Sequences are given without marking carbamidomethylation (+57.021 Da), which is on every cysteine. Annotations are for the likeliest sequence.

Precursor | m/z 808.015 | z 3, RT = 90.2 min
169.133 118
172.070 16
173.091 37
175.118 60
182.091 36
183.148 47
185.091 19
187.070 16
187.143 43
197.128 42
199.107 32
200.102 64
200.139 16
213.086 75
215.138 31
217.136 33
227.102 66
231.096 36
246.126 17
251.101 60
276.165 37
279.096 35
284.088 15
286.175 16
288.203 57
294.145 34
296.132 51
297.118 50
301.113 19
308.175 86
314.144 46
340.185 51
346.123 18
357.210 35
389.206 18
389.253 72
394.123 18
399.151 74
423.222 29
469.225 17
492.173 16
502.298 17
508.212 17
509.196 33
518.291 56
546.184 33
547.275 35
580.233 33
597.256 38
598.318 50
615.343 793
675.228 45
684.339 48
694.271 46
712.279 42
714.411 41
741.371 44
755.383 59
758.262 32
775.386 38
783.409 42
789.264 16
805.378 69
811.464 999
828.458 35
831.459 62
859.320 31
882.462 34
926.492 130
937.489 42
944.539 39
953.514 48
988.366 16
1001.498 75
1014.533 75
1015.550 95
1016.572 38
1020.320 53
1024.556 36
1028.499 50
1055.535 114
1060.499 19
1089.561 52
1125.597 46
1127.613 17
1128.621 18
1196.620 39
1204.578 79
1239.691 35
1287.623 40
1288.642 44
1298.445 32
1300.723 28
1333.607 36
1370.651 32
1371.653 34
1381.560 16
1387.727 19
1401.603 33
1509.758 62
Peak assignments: 175.118 -> y1 +R, 276.165 -> y2 +T, 389.253 -> y3 +I, 518.291 -> y4 +E, 615.343 -> y5 +P, 308.175 -> y5²⁺, 714.411 -> y6 +V, 811.464 -> y7 +P, 926.492 -> y8 +D, 1089.561 -> y9 +Y, 1204.578 -> y10 +D, 200.102 -> b2 +QA, 314.144 -> b3 +N, 597.256 -> b6 +PDA, 712.279 -> b7 +D, 859.320 -> b8 +M[Oxidation], 988.366 -> b9 +E, 598.318 -> y5-NH3, 182.091 -> b2-H2O, 296.132 -> b3-H2O, 297.118 -> b3-NH3, 508.212 -> b5-H2O, 509.196 -> b5-NH3, 580.233 -> b6-NH3, 694.271 -> b7-H2O, 169.133 -> int PV-CO, 185.091 -> int PD-CO, 187.070 -> int DA, 187.143 -> int IT-CO, 197.128 -> int PV, 199.107 -> int PE-CO, 213.086 -> int PD, 215.138 -> int IT, 227.102 -> int PE, 231.096 -> int ET, 251.101 -> int DY-CO, 279.096 -> int DY, 340.185 -> int PEI, 346.123 -> int TED, 394.123 -> int DYD, 399.151 -> int PDAD, 423.222 -> int PVPE, 546.184 -> int PDADM[Oxidation], 675.228 -> int PDADM[Oxidation]E
Call: QANPDADM[Oxidation]ETEDYDPVPEITR
ID confidence: 99%
PTMs: oxidation on M8
Elemental formula: C100H152N26O42S
Theoretical neutral mass: 2421.0278 Da
Share of listed intensity explained: 64%
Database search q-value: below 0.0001
Taxon: Mytilus edulis
Precursor neutral mass: 2421.023 Da
Order not shown by the fragments: Q1-A2, P4-A6, T10-E11

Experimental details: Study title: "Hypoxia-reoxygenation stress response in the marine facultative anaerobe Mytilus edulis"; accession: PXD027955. The material is from Mytilus edulis. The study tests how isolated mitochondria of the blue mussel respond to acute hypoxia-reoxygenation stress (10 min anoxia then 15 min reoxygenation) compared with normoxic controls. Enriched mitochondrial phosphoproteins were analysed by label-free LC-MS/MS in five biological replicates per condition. Recorded for this sample: material: digestive gland mitochondria; extract: phosphoprotein enrichment; treatment: hypoxia-reoxygenation (10 min anoxia, 15 min reoxygenation). The protease here was trypsin. Instrument for these spectra: Q Exactive.